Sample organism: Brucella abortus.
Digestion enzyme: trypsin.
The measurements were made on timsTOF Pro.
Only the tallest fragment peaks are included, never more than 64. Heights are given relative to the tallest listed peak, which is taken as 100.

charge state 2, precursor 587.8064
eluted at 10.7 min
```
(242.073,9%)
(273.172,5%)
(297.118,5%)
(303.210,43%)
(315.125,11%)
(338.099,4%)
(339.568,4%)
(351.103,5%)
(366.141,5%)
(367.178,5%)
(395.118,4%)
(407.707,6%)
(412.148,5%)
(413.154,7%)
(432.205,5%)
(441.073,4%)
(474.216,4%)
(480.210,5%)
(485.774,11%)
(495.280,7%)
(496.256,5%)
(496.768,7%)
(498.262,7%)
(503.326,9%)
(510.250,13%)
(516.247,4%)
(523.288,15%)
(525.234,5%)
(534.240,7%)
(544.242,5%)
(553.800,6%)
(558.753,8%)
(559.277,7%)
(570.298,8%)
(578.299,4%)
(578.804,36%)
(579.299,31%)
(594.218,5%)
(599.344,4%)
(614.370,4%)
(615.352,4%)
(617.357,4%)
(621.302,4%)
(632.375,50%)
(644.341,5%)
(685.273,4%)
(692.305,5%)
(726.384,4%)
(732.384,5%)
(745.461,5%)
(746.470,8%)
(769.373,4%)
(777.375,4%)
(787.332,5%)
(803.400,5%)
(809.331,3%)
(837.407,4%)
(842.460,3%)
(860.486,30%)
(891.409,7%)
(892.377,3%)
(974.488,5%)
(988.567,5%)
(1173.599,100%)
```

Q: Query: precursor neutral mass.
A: 1173.598 Da; that is (m/z − 1.00728) times 2.

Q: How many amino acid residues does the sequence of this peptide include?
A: Its length is 10 residues.

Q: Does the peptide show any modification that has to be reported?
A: No, none to report.

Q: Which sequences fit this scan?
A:
#1 EGQDIETVRK: 0.99

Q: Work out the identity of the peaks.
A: b3-H2O 297.118, y2 303.210, b3 315.125, b4-H2O 412.148, y8-H2O 2+ 485.774, y4 503.326, y9 2+ 523.288, b5-H2O 525.234, precursor-H2O 2+ 578.804, precursor-NH3 2+ 579.299, y5-H2O 614.370, y5-NH3 615.352, y5 632.375, y6 745.461, y7-H2O 842.460, y7 860.486

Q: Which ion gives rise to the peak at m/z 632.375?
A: You are looking at y5 at m/z 632.375, which corresponds to the last 5 residues (ETVRK), charge 1+.

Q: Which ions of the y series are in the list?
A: y2, y4, y5, y6, y7 and y9.

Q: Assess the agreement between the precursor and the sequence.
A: That is an error of -0.6 ppm, since the calculated m/z is 587.8068.

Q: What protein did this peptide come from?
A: Stress-response A/B barrel domain-containing protein (BruAb1_0180, Q57FJ3), residues 12 to 21.